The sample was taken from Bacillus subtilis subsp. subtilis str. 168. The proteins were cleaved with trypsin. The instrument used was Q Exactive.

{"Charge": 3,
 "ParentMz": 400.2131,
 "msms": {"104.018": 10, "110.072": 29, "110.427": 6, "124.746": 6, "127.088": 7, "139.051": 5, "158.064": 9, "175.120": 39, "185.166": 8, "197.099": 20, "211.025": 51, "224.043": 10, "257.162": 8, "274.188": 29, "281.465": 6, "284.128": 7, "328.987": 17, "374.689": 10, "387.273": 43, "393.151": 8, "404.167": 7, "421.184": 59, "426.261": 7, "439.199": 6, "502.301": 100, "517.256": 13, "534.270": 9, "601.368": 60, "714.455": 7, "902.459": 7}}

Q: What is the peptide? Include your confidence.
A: M(+15.99)AEHIVDLVR [0.99]

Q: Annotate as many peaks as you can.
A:
- 502.301: y4
- 601.368: y5
- 421.184: b4-CH4SO
- 387.273: y3
- 175.120: y1
- 110.072: imm. H
- 274.188: y2
- 534.270: b5-CH4SO
- 257.162: y2-NH3
- 714.455: y6
- 284.128: b3-CH4SO
- 426.261: y7++

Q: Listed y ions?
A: y1, y2, y3, y4, y5, y6 and y7.

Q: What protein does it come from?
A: Aerobic glycerol-3-phosphate dehydrogenase (glpD, P18158), residues 383 to 392.